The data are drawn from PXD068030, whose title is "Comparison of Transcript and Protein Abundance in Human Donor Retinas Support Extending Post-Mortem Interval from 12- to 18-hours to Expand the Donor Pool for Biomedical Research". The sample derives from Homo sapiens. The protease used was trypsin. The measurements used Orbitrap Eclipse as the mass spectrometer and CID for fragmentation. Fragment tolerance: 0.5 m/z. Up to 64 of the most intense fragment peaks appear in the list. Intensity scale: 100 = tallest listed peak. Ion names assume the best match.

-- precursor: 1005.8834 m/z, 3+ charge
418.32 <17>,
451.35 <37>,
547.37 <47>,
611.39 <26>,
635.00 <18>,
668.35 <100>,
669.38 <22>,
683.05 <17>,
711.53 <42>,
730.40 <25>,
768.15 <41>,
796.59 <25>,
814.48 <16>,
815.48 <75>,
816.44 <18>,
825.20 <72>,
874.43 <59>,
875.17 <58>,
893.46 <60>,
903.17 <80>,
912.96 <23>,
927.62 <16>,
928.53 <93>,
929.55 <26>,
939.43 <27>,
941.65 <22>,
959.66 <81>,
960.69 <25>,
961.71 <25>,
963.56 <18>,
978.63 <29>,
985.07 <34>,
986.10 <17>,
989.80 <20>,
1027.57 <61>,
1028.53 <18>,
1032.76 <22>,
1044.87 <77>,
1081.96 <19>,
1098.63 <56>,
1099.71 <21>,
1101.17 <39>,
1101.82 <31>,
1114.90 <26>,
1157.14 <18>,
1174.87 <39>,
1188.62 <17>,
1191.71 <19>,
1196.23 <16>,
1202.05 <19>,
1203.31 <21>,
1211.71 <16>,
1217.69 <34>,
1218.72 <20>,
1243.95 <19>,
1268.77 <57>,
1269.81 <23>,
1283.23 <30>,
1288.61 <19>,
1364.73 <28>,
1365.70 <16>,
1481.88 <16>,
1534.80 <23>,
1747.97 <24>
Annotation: b1 at 418.32 | y1 at 451.35 | b2 at 547.37 | y2 at 611.39 | y9++ at 635.00 | y3 at 668.35 | y3 isotope at 669.38 | b10++ at 683.05 | b11++ at 711.53 | b12++ at 768.15 | b13++ at 796.59 | y4 at 815.48 | y4 isotope at 816.44 | b14++ at 825.20 | b15++ at 874.43 | b16++ at 903.17 | y5 at 928.53 | y5 isotope at 929.55 | b17++ at 959.66 | y17++ at 985.07 | y6 at 1027.57 | y6 isotope at 1028.53 | b19++ at 1044.87 | y7 at 1098.63 | y7 isotope at 1099.71 | b20++ at 1101.17 | y19++ at 1114.90 | b21++ at 1174.87 | b22++ at 1203.31 | y8 at 1211.71 | b9 at 1217.69 | b9 isotope at 1218.72 | y9 at 1268.77 | y9 isotope at 1269.81 | b23++ at 1283.23 | b10 at 1364.73 | b10 isotope at 1365.70 | y12 at 1481.88 | b12 at 1534.80 | b15 at 1747.97
Hits:
  (tmtpro)-LEPGSVC(cam)AVFGLGGVGLAVIM(ox)GC(cam)K(tmtpro) (confidence 0.99)
Modifications: a TMTpro tag on the N-terminus, carbamidomethylation on C7, oxidation on M21, carbamidomethylation on C23 and a TMTpro tag on K24 | Formula: C121[13C]14H225N29[15N]4O37S3 | Calculated monoisotopic mass: 3014.6252 Da | Backbone bonds with an ion: 19 of 23 | From protein: Alcohol dehydrogenase class-3 (ADH5, P11766) | Location: 189-212 | Organism: Homo sapiens | Observed mass: 3014.628 Da | Order not shown by the fragments: P3-S5, V6-C7, A8-V9